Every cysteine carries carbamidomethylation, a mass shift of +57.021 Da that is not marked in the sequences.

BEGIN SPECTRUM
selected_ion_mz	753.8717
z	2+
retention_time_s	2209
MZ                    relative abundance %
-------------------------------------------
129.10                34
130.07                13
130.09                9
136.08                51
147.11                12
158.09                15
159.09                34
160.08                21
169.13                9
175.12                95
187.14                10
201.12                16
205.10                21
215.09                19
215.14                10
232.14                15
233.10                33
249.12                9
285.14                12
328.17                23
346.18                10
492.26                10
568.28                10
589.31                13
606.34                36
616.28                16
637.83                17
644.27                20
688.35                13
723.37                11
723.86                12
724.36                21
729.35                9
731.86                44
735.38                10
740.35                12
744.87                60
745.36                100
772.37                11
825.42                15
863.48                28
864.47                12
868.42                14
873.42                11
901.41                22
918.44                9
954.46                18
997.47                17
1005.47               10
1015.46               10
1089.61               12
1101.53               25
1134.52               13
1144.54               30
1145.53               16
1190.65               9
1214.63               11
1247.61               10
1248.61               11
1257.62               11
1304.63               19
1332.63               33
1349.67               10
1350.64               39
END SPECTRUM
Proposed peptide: MTIFEKENFIGR with a sodium ion in place of a proton (+21.982 Da) (unlocalised) (fairly high)
Taxon: Homo sapiens; Neutral mass: 1505.729 Da
Peaks accounted for: 175.12 -> y1, 232.14 -> y2, 606.34 -> y5, 735.38 -> y6, 863.48 -> y7, 637.83 -> y10^2, 688.35 -> y11^2, 233.10 -> b2, 346.18 -> b3, 644.27 -> b5, 772.37 -> b6, 901.41 -> b7, 1015.46 -> b8, 1332.63 -> b11, 158.09 -> y1-NH3, 589.31 -> y5-NH3, 997.47 -> y8-NH3, 1144.54 -> y9-NH3, 1257.62 -> y10-NH3, 215.09 -> b2-H2O, 328.17 -> b3-H2O, 205.10 -> a2, 616.28 -> a5, 873.42 -> a7, 1304.63 -> a11, 744.87 -> prec-H2O^2, 745.36 -> prec-NH3^2, 187.14 -> internal-TI-CO, 215.14 -> internal-TI

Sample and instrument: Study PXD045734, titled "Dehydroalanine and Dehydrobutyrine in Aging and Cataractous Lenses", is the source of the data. Source organism: Homo sapiens. Sample details: material: lens fiber cells; extract: urea-soluble fraction. Proteolysis was carried out with trypsin. Instrument and fragmentation method: Q Exactive, HCD.